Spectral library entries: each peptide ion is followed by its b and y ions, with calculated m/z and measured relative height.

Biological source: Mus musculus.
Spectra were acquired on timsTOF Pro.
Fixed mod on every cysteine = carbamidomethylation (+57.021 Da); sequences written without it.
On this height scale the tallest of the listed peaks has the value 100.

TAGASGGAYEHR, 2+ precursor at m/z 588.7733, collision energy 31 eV
301.151 [49%](b4)  312.178 [75%](y2)  388.183 [42%](b5)  441.220 [59%](y3)  445.204 [56%](b6)
502.226 [78%](b7)  573.263 [39%](b8)  604.284 [10%](y4)  675.321 [40%](y5)  732.342 [20%](y6)
789.364 [75%](y7)  865.369 [79%](b10)  876.396 [80%](y8)  947.433 [30%](y9)  1004.454 [100%](y10)

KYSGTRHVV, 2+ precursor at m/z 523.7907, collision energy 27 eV
510.315 [80%](y4)  611.362 [44%](y5)  668.384 [9%](y6)  755.416 [100%](y7)  830.427 [21%](b7)
918.479 [62%](y8)

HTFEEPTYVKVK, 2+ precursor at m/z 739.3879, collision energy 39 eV
374.276 [95%](y3)  386.182 [21%](b3)  515.225 [100%](b4)  636.408 [45%](y5)  644.267 [54%](b5)
834.508 [51%](y7)  842.368 [52%](b7)  963.551 [41%](y8)  1092.594 [32%](y9)  1104.500 [93%](b9)

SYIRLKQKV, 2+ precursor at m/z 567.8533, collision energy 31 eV
364.187 [28%](b3)  374.240 [16%](y3)  502.335 [17%](y4)  520.288 [77%](b4)  615.419 [16%](y5)
633.372 [15%](b5)  761.467 [100%](b6)  771.520 [50%](y6)  884.604 [24%](y7)  889.525 [73%](b7)
1017.620 [12%](b8)

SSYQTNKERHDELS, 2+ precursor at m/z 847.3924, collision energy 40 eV
338.135 [100%](b3)  463.203 [79%](y4)  466.193 [28%](b4)  567.241 [94%](b5)  600.262 [85%](y5)
681.284 [31%](b6)  756.363 [32%](y6)  809.379 [32%](b7)  885.406 [67%](y7)  938.421 [97%](b8)
1013.501 [64%](y8)  1094.522 [81%](b9)

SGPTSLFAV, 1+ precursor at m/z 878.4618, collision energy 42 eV
343.161 [100%](b4)  430.193 [58%](b5)  543.277 [55%](b6)  690.346 [87%](b7)  734.408 [47%](y7)
761.383 [45%](b8)